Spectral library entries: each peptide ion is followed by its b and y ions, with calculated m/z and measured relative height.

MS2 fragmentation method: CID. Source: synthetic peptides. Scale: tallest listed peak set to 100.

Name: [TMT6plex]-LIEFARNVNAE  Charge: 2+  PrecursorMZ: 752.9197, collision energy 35
333.1405 2 y3
343.2543 67 b1
456.3383 48 b2
480.2974 21 b6++
537.3189 17 b7++
546.2518 3 y5
585.3809 80 b3
586.8531 35 b8++
643.8746 97 b9++
679.3931 44 b10++
702.3529 16 y6
732.4493 30 b4
773.3900 22 y7
803.4865 43 b5
920.4584 87 y8
959.5876 9 b6
1049.5011 72 y9
1073.6305 5 b7
1162.5851 100 y10
1172.6989 12 b8
1286.7418 5 b9
1357.7789 1 b10

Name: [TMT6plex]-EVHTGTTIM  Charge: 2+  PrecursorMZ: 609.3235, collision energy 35
263.1424 6 y2
348.6975 6 b4++
359.2128 8 b1
377.2083 6 b5++
427.7321 22 b6++
458.2812 8 b2
478.2560 83 b7++
522.2592 3 y5
534.7980 100 b8++
623.3069 6 y6
696.3878 11 b4
753.4092 8 b5
760.3658 6 y7
854.4570 11 b6

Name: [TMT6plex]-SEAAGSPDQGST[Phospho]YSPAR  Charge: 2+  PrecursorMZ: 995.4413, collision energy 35
317.2022 2 b1
343.2088 13 y3
430.2408 19 y4
446.2448 13 b2
517.2819 11 b3
588.3190 19 b4
593.3042 42 y5
645.3405 8 b5
732.3726 36 b6
772.8225 2 y15++
774.3182 1 y6
829.4253 5 b7
861.3502 2 y7
918.3717 8 y8
944.4523 100 b8
1046.4303 2 y9
1072.5109 10 b9
1129.5323 5 b10
1161.4572 9 y10
1216.5643 4 b11
1258.5100 15 y11
1345.5420 3 y12
1397.5784 1 b12
1402.5635 6 y13
1473.6006 4 y14
1544.6377 5 y15
1560.6417 2 b13
1647.6737 1 b14
1815.7635 2 b16

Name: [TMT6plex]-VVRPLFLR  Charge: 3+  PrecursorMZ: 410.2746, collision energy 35
175.1190 17 y1
288.2030 5 y2
292.7077 100 b3++
323.2078 17 y5++
329.2386 17 b1
341.2341 2 b4++
397.7761 7 b5++
428.3070 19 b2
435.2714 35 y3
450.7925 8 y7++
471.3103 34 b6++
527.8524 42 b7++
548.3555 8 y4
584.4081 5 b3
645.4083 66 y5
941.6134 2 b6

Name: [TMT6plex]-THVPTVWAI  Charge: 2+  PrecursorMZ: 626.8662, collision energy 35
383.2265 1 b5++
389.2183 4 y3
432.7607 11 b6++
468.2768 2 b2
525.8004 39 b7++
561.3189 100 b8++
567.3452 17 b3
686.3872 10 y6
765.4457 2 b5
864.5141 17 b6
1050.5934 1 b7

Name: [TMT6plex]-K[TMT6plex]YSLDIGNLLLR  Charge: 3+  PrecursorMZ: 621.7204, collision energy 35
294.2177 4 b1++
375.7494 4 b2++
401.2871 1 y3
419.2654 13 b3++
475.8074 4 b4++
514.3712 2 y4
533.3209 100 b5++
587.4281 1 b1
589.8629 10 b6++
628.4141 2 y5
675.3951 38 b8++
685.4355 10 y6
731.9371 25 b9++
788.4792 16 b10++
798.5196 33 y7
845.0212 7 b11++
913.5466 8 y8
1026.6306 3 y9
1113.6626 3 y10
1276.7260 2 y11

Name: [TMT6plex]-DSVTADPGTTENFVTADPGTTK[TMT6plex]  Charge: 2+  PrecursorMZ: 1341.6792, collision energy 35
432.2292 4 b2
477.3234 2 y2
531.2976 5 b3
578.3711 2 y3
632.3453 5 b4
635.3926 2 y4
703.3824 7 b5
732.4453 100 y5
818.4093 95 b6
847.4723 7 y6
918.5094 3 y7
932.9781 1 y16++
972.4836 1 b8
1019.5571 10 y8
1073.5312 2 b9
1118.6255 4 y9
1265.6938 3 y10
1303.6215 2 b11
1379.7368 4 y11
1417.6644 3 b12
1508.7794 2 y12
1564.7328 4 b13
1609.8270 2 y13
1663.8013 8 b14
1710.8748 1 y14
1764.8490 2 b15
1767.8962 1 y15
1835.8861 3 b16
1864.9490 52 y16
1950.9130 40 b17
1979.9760 3 y17

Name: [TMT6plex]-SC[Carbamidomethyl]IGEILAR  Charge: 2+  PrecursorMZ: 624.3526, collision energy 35
175.1190 2 y1
246.1561 2 y2
317.2022 10 b1
359.2401 4 y3
386.2398 2 y7++
472.3242 70 y4
477.2329 16 b2
590.3170 19 b3
601.3668 6 y5
647.3384 8 b4
658.3882 22 y6
771.4723 13 y7
776.3810 100 b5
889.4651 59 b6
931.5030 21 y8
1002.5491 35 b7
1073.5863 36 b8

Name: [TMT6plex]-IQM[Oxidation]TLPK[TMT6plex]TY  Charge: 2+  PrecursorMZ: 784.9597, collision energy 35
343.2543 28 b1
471.3128 24 b2
613.8362 2 y8++
618.3483 6 b3
640.3867 12 y3
643.8990 32 b7++
694.4228 38 b8++
719.3959 14 b4
737.4395 100 y4
832.4800 41 b5
850.5236 29 y5
951.5712 26 y6
1098.6067 11 y7
1226.6653 26 y8

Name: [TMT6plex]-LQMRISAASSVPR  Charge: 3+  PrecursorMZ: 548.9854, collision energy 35
175.1190 7 y1
272.1717 12 y2
273.1557 2 y5++
343.2543 10 b1
371.2401 8 y3
379.7309 47 b4++
436.2729 5 b5++
444.2509 2 y9++
458.2722 13 y4
471.3128 34 b2
479.7889 13 b6++
515.3074 11 b7++
522.3015 4 y10++
545.3042 12 y5
587.8217 3 y11++
594.3420 4 b9++
602.3533 10 b3
616.3413 32 y6
637.8580 100 b10++
651.8510 16 y12++
687.3784 84 y7
735.9186 19 b12++
758.4545 3 b4
774.4105 28 y8
887.4945 23 y9
1274.7089 2 b10